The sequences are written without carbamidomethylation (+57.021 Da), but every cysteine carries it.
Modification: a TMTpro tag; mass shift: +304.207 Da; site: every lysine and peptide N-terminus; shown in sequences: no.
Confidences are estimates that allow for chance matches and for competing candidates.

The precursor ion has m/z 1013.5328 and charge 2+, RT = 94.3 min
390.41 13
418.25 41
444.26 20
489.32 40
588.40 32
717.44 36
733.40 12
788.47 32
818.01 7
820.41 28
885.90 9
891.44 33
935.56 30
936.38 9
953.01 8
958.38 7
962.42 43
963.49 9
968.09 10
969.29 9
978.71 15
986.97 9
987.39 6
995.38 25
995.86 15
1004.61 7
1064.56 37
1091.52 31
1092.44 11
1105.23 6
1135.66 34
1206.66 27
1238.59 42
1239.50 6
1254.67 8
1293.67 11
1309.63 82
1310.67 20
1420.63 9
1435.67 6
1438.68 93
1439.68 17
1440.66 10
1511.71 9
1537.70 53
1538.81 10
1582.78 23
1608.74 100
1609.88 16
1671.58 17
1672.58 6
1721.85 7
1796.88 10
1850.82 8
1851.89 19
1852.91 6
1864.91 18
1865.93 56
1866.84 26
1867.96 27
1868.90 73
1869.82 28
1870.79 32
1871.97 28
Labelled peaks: 1608.74: y15, 1438.68: y13, 1309.63: y12, 1537.70: y14, 962.42: y9, 1238.59: y11, 418.25: b1, 489.32: b2, 1064.56: b7, 717.44: b4, 1135.66: b8, 891.44: y8, 588.40: b3, 788.47: b5, 1091.52: y10, 935.56: b6, 820.41: y7, 1206.66: b9, 1582.78: b12, 444.26: y4, 1310.67: y12 M+1, 1851.89: b15, 1439.68: y13 M+1, 1609.88: y15 M+1, 390.41: a1, 733.40: y6, 1293.67: b10, 1092.44: y10 M+1, 1538.81: y14 M+1, 1420.63: y13-H2O, 963.49: y9 M+1, 936.38: b6 M+1, 1004.61: precursor-H2O^2+, 1435.67: b11-H2O, 1239.50: y11 M+1, 1852.91: b15 M+1
Peptide candidates:
1. LAVEAFEAASCEGLVR	high
Modifications: only the fixed ones | Elemental formula: C82[13C]7H145N21[15N]2O28S | Monoisotopic mass: 2025.0526 Da | Intensity explained: 68% | Bonds covered: 12 of 15 | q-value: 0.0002 | Protein: D-alanine--D-alanine ligase (ddl, A0A291QGW7) | Species: Streptomyces formicae | Observed mass: 2025.051 Da | Order not fixed by the main ion series: C11-E12, G13-V15

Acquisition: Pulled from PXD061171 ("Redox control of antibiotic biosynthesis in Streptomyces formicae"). organism=Streptomyces formicae. Sample conditions: material: whole-cell biomass; medium: SFM agar; time: 5 days growth. Digestion was done with trypsin. Note that the data were acquired on Orbitrap Eclipse with CID fragmentation. MS2 resolution: low (0.5 m/z tolerance).